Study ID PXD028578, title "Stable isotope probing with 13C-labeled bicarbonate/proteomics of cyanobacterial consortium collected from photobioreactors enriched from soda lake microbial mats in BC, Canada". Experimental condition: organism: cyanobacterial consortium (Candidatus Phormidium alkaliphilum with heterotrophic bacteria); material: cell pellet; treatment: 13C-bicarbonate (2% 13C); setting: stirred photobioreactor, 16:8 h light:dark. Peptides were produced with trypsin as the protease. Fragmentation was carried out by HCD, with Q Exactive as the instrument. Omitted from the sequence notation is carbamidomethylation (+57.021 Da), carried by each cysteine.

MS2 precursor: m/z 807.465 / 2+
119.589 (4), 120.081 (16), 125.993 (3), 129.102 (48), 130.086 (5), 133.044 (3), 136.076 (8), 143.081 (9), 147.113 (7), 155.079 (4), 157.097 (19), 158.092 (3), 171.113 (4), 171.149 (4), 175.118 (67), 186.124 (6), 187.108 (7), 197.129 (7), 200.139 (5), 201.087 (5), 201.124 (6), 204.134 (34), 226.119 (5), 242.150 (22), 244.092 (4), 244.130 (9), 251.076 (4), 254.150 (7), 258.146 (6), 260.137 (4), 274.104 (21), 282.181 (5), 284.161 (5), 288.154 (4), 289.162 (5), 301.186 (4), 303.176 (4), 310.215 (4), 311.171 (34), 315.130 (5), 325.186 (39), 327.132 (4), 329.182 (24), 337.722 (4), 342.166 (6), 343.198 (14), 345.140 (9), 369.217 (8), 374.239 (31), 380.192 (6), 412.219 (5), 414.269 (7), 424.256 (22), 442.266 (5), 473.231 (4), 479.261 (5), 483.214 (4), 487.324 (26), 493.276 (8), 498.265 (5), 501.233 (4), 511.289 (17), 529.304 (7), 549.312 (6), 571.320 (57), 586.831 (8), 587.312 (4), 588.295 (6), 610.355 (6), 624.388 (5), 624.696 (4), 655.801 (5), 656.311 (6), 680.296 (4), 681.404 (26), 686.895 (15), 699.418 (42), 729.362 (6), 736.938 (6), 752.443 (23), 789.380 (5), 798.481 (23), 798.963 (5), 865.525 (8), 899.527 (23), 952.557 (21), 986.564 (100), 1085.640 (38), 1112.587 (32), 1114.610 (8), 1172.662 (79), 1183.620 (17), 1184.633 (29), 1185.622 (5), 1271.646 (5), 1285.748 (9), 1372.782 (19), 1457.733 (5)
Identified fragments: b2 (143.08), y1-NH3 (158.09), internal-AV (171.11), y1 (175.12), internal-VS (187.11), internal-SL (201.12), b3 (242.15), internal-AVS (258.15), internal-PLA (282.18), internal-SLS (288.15), a4 (301.19), b4-H2O (311.17), b4 (329.18), a5 (414.27), b5-H2O (424.26), b5 (442.27), b6-H2O (511.29), b6 (529.30), y5 (571.32), y11++ (586.83), b7-H2O (610.36), y6-H2O (681.40), y13++ (686.90), y6 (699.42), y7 (798.48), y8 (899.53), y9 (986.56), y10 (1085.64), y11 (1172.66), y12 (1285.75), y13 (1372.78)
Call: AAVSLSVSTVKPLADR
Certainty: 0.99
Formula: C70H124N20O23 | Monoisotopic mass: 1612.9148 Da | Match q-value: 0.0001 | Order not shown by the fragments: P12-D15